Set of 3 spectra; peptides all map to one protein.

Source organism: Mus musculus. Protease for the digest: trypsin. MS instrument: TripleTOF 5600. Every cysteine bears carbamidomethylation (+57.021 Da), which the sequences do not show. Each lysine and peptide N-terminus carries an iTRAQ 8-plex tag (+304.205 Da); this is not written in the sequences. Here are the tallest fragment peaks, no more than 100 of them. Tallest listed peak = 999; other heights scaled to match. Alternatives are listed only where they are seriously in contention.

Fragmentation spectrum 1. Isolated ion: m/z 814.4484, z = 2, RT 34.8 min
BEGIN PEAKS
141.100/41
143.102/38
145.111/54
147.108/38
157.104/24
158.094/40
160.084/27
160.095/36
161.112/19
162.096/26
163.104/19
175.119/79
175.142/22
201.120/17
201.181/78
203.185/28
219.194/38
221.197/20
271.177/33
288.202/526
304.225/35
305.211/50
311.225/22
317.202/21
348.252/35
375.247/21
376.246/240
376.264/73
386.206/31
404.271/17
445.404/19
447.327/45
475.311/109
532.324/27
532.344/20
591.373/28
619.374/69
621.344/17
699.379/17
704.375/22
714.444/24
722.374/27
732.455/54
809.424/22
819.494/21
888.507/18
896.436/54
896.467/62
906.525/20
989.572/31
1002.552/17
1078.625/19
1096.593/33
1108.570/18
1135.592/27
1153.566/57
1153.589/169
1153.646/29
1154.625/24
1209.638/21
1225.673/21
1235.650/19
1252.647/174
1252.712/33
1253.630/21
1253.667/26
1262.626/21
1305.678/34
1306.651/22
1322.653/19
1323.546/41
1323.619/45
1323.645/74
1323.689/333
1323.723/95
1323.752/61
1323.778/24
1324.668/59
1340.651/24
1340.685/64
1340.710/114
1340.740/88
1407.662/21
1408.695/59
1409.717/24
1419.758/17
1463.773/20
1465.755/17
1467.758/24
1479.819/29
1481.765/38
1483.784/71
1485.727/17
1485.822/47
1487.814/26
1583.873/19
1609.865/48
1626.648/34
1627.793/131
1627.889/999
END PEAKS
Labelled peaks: y1 = 175.12 | y2 = 288.20 | y5 = 621.34 | y6 = 722.37 | y7 = 809.42 | y8 = 896.44 | y11 = 1153.59 | y12 = 1252.65 | b1 = 376.25 | b2 = 475.31 | b3 = 532.34 | b4 = 619.37 | b5 = 732.46 | b6 = 819.49 | b7 = 906.53 | b9 = 1078.63 | b10 = 1225.67 | b11 = 1340.71 | y1-17 = 158.09 | y2-17 = 271.18 | y3-17 = 386.21 | y6-18 = 704.38 | y11-18 = 1135.59 | y12-17 = 1235.65 | b5-18 = 714.44 | b7-18 = 888.51 | b8-18 = 989.57 | a1 = 348.25 | a2 = 447.33 | parent = 1627.89 | tag ion = 305.21
Candidate peptides:
- AVGSISSTAFDIR, 99%

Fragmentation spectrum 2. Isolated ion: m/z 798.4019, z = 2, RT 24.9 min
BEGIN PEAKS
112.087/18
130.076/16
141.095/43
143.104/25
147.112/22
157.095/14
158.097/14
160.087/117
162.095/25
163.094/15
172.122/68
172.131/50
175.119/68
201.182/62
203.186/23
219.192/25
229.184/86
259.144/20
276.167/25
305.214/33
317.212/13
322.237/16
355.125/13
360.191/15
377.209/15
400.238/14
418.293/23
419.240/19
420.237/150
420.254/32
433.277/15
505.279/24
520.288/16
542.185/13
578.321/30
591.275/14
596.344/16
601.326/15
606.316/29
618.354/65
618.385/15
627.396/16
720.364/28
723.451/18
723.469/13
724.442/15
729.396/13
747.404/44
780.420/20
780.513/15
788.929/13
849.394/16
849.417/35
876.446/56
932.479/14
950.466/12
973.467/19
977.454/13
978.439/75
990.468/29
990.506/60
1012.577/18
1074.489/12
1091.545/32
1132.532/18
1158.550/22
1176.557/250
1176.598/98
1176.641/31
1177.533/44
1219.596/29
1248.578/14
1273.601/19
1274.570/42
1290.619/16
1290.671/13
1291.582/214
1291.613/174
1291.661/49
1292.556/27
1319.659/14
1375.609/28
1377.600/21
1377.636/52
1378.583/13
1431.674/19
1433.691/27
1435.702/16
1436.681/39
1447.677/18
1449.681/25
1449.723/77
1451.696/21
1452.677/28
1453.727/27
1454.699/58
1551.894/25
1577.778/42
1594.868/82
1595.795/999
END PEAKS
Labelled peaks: y1 = 175.12 | y2 = 276.17 | y3 = 377.21 | y4 = 505.28 | y5 = 618.35 | y6 = 747.40 | y7 = 876.45 | y8 = 990.47 | y9 = 1176.56 | b1 = 420.24 | b2 = 606.32 | b3 = 720.36 | b4 = 849.39 | b5 = 978.44 | b6 = 1091.55 | b7 = 1219.60 | y2-17 = 259.14 | y3-17 = 360.19 | y5-17 = 601.33 | y6-18 = 729.40 | y8-17 = 973.47 | y9-18 = 1158.55 | b6-17 = 1074.49 | a2 = 578.32 | parent = 1595.80 | immonium R-17 = 112.09 | tag ion = 305.21
Candidate peptides:
- DWNEELQTTR, 99%

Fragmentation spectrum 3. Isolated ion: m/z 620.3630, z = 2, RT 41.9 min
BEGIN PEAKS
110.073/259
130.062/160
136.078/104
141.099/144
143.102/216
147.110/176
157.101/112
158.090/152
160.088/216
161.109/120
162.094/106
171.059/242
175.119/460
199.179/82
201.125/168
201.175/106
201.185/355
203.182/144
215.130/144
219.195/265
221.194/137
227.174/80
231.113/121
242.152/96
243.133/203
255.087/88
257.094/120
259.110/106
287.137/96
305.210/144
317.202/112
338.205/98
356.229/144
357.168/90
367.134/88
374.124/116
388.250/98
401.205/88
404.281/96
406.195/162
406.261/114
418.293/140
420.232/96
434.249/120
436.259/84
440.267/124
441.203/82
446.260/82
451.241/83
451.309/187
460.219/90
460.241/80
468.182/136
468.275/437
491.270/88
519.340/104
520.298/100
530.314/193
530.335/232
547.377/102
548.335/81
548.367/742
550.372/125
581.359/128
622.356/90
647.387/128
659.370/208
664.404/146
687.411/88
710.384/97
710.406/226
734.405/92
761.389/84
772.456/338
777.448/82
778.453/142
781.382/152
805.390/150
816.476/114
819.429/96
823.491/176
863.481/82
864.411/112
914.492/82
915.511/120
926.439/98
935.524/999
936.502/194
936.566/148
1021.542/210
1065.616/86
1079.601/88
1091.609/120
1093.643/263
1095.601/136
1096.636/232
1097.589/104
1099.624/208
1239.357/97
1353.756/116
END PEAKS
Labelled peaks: y1 = 175.12 | y4 = 530.34 | y5 = 659.37 | y6 = 772.46 | b1 = 468.28 | b2 = 581.36 | b3 = 710.41 | b4 = 823.49 | b5 = 936.57 | b6 = 1065.62 | y1-17 = 158.09 | y2-17 = 287.14 | immonium Y = 136.08 | tag ion = 305.21
Candidate peptides:
- YLELLER, 99%

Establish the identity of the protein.
Clustered mitochondria protein homolog (Cluh, Q5SW19).

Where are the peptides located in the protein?
DWNEELQTTR (356-365), YLELLER (517-523), AVGSISSTAFDIR (706-718).

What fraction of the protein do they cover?
The sequence coverage is 30 of 1315 residues, equal to 2%.